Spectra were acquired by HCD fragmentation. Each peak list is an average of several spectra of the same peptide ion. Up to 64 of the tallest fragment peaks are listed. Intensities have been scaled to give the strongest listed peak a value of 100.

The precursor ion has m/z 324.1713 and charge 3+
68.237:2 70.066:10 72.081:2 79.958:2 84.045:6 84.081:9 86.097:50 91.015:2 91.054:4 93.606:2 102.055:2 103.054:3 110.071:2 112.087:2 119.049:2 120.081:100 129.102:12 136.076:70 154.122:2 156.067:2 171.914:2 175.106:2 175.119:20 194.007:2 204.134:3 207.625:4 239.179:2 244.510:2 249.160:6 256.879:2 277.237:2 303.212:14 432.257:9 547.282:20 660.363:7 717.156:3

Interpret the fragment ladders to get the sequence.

The precursor sits at m/z 324.1713 with charge 3+, so the neutral mass is 969.492 Da.

We read the y series from the C-terminus, starting from water plus a proton (19.018):
y1 175.119: +156.101 = R
y2 303.212: +128.093 = K
y3 432.257: +129.045 = E
y4 547.282: +115.025 = D
y5 660.363: +113.081 = L/I
Delta (MH+ - last y): 310.14 = a gap that may be F + Y (this step gives no order)

Putting the steps together: [gap 310.14]LDEKR. This is not a full sequence. L stands for leucine or isoleucine, which have the same mass.

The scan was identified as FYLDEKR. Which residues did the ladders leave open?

310.14 Da is FY, whose residues add up to 310.132.
Its calculated mass is 969.492 Da, and the precursor gives 969.492.

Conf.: almost certain, 99%
Interpreted peaks:
E-H2O immonium 84.05
K-NH3 immonium 84.08
L/I immonium 86.10
E immonium 102.06
R-NH3 immonium 112.09
F immonium 120.08
Y immonium 136.08
y1+ 175.12
y3-H2O++ 207.63
y2+ 303.21
y3+ 432.26
y4+ 547.28
y5+ 660.36